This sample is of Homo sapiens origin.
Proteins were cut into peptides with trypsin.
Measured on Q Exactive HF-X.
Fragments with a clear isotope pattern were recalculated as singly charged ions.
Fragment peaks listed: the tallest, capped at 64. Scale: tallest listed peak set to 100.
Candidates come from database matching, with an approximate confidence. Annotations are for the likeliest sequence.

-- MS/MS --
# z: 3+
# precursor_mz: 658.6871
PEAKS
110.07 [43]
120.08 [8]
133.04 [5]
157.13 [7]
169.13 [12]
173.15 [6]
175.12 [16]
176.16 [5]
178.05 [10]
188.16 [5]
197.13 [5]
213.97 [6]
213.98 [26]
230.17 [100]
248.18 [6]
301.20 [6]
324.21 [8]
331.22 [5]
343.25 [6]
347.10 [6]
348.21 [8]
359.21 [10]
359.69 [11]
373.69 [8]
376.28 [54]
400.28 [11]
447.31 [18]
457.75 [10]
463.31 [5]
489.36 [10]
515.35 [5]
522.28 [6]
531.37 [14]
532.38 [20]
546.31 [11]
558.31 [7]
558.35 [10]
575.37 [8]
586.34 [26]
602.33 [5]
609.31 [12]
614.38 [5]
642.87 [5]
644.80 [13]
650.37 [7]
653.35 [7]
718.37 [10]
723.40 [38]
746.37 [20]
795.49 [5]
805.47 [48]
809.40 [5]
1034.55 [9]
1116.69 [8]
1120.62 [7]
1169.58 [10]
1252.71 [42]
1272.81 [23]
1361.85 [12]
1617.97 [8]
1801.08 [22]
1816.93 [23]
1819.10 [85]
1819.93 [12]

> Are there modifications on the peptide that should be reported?
Yes, it has a TMT 6/10/11-plex tag on the N-terminus, deamidation on N11 and a TMT 6/10/11-plex tag on K13.

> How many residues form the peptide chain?
13 residues in total.

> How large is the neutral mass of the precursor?
From (m/z − 1.00728) × 3 we get 1973.039 Da.

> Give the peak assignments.
y1	376.28
y2	532.38
y3++	324.21
y5	805.47
y8	1120.62
b1	359.21
b3	586.34
b4	723.40
b8	1169.58
y2-NH3	515.35
a1	331.22
a3	558.35
H immonium	110.07
cleaved tag	230.17

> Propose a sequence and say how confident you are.
[TMT6plex]-ELNHMLSDTGN[Deamidated]RK[TMT6plex] - confident

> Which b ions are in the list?
b1, b3, b4 and b8.

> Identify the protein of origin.
Protein S100-A16 (S100A16, Q96FQ6), residues 45 to 57.

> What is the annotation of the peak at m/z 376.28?
The annotation at m/z 376.28 is y1, which stands for the last residue (K), charge 1+.